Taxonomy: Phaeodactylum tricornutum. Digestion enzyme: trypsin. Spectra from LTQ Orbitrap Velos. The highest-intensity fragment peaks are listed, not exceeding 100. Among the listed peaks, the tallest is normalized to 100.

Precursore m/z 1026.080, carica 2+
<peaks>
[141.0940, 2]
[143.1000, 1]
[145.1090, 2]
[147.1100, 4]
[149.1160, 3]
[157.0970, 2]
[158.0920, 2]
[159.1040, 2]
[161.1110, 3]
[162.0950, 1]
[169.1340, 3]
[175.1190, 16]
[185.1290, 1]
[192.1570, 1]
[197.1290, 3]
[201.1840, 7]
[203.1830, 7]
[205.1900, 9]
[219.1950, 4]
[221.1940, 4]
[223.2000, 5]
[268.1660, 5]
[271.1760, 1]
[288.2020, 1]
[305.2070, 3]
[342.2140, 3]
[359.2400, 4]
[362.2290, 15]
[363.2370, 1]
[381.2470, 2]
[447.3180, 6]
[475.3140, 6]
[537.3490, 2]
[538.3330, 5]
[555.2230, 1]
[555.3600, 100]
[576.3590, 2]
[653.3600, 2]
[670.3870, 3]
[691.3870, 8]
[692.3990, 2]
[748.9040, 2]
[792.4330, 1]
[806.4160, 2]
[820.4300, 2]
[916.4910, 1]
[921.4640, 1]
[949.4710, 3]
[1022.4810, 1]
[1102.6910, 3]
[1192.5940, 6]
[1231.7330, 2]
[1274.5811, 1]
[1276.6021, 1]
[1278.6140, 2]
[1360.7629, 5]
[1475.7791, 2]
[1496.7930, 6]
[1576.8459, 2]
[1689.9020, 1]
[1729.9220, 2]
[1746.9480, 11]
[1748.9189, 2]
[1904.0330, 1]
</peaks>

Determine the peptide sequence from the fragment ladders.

The uncharged mass of the precursor at m/z 1026.080 (2+) is 2050.145 Da.

We read the y series from the C-terminus, starting from water plus a proton (19.018):
y1 175.1190: +156.1012 = R
y2 288.2020: +113.0830 = L/I
y3 359.2400: +71.0380 = A
y5 555.3600: +196.1200 = a gap that may be P + V (this step gives no order)
y6 670.3870: +115.0270 = D
y7 1102.6910: +432.3040 = K(+304.21)
y8 1231.7330: +129.0420 = E
y9 1360.7629: +129.0299 = E
y10 1475.7791: +115.0162 = D
y11 1576.8459: +101.0668 = T
Subtract the last y ion from the whole peptide (MH+): 474.31 = a gap that may be A + V, or G + L/I, after taking off the terminal +304.21 (this step gives no order)

b series from the N-terminal end, starting value H+ (1.007):
b1 362.2290: +361.2217 = G with the terminal +304.21
b2 475.3140: +113.0850 = L/I
b3 576.3590: +101.0450 = T
b4 691.3870: +115.0280 = D
b5 820.4300: +129.0430 = E
b6 949.4710: +129.0410 = E
b8 1496.7930: +547.3220 = a gap that may be D + K(+304.21) (this step gives no order)

The steps fix (itraq8)-GLTDEEK(itraq8)D<gap 196.1200>ALR, where a mass stands for residues that they leave open. Any L could be I.

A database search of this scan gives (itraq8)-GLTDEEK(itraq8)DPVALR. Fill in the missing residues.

PV weighs 196.121, for the gap of 196.1200.
Total: 2050.152 Da calculated, 2050.145 Da from the precursor.

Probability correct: 0.99
Assignments:
555.3600,y5
175.1190,y1
362.2290,b1
1746.9480,b11-NH3
691.3870,b4
447.3180,a2
475.3140,b2
1496.7930,b8
1360.7629,y9
268.1660,PVA internal
538.3330,y5-NH3
359.2400,y3
342.2140,y3-NH3
670.3870,y6
949.4710,b6
169.1340,PV-CO internal
197.1290,PV internal
1102.6910,y7
806.4160,DEEK(itraq8) internal
1576.8459,y11
820.4300,b5
158.0920,y1-NH3
1231.7330,y8
1475.7791,y10
381.2470,PVAL internal
748.9040,b8 2+
653.3600,y6-NH3
576.3590,b3
1689.9020,y12
271.1760,y2-NH3
185.1290,AL internal
288.2020,y2
792.4330,a5